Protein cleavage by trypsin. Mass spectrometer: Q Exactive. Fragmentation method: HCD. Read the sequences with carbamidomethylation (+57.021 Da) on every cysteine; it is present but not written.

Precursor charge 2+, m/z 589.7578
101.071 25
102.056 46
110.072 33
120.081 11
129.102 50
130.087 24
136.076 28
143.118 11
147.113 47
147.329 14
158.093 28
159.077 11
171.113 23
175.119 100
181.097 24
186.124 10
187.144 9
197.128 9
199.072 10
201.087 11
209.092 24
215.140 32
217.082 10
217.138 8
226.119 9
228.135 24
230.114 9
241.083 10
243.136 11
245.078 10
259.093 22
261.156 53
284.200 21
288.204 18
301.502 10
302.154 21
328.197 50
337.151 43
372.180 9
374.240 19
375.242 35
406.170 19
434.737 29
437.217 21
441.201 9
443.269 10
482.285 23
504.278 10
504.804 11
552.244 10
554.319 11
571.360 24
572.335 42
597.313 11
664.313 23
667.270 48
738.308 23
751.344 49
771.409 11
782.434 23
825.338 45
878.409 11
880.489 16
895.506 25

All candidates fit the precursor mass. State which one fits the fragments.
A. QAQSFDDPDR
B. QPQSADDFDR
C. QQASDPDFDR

Choice B (QPQSADDFDR). Tally of matched b and y ions: 1 for A, 7 for B and 3 for C.

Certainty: 0.99
Peak labels: 101.071 a1, 120.081 Imm-F, 158.093 y1-NH3, 175.119 y1, 209.092 b2-NH3, 226.119 b2, 337.151 b3-NH3, 437.217 y3, 552.244 y4, 667.270 y5, 738.308 y6, 825.338 y7